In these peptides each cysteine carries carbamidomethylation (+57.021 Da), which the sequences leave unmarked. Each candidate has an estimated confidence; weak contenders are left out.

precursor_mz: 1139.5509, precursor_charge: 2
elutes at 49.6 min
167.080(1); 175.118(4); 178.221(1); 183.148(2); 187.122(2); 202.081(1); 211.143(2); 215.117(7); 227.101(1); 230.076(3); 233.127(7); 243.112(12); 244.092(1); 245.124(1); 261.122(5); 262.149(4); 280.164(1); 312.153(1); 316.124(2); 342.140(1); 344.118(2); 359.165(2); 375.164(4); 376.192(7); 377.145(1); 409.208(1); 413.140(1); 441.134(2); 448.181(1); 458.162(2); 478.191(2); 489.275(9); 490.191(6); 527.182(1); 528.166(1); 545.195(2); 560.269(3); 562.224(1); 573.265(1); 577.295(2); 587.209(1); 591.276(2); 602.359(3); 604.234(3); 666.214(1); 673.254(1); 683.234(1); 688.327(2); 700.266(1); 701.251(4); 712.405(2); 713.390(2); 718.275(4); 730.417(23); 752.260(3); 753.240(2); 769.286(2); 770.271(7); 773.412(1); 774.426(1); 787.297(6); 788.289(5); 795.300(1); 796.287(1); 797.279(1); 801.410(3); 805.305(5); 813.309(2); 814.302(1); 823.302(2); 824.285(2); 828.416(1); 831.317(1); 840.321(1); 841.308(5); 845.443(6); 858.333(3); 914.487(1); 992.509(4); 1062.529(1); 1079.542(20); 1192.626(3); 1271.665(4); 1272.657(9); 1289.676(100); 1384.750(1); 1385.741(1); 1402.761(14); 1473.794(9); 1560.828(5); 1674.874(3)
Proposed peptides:
1. [+42.0106]-AFNDNNSALPISFDQILNSR (80%)
2. another sequence or form (20%)
Observed mass: 2277.087 Da
Fragment ions: 175.118 [y_1], 183.148 [int(LP-CO)], 202.081 [int(NS)], 211.143 [int(LP)], 230.076 [int(ND)], 233.127 [a_2], 243.112 [b_2-H2O], 244.092 [int(DQ)], 245.124 [y_2-NH3], 261.122 [b_2], 262.149 [y_2], 316.124 [int(NNS)], 344.118 [int(NDN)], 359.165 [y_3-NH3], 375.164 [b_3], 376.192 [y_3], 377.145 [int(FND)], 458.162 [int(NDNN)], 478.191 [int(SFDQ)], 489.275 [y_4], 490.191 [b_4], 560.269 [int(PISFD)], 587.209 [b_5-NH3], 602.359 [y_5], 604.234 [b_5], 688.327 [int(PISFDQ)], 700.266 [b_6-H2O], 701.251 [b_6-NH3], 712.405 [y_6-H2O], 713.390 [y_6-NH3], 718.275 [b_6], 730.417 [y_6], 787.297 [b_7-H2O], 805.305 [b_7], 828.416 [y_7-NH3], 845.443 [y_7], 858.333 [b_8-H2O], 992.509 [y_8], 1079.542 [y_9], 1192.626 [y_10], 1271.665 [y_11-H2O], 1272.657 [y_11-NH3], 1289.676 [y_11], 1384.750 [y_12-H2O], 1385.741 [y_12-NH3], 1402.761 [y_12], 1473.794 [y_13], 1560.828 [y_14], 1674.874 [y_15]

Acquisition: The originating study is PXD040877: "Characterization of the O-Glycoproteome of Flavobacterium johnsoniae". Origin (species): Flavobacterium johnsoniae UW101. The peptides come from proteins digested with trypsin. Analysis was carried out on Orbitrap Fusion Lumos.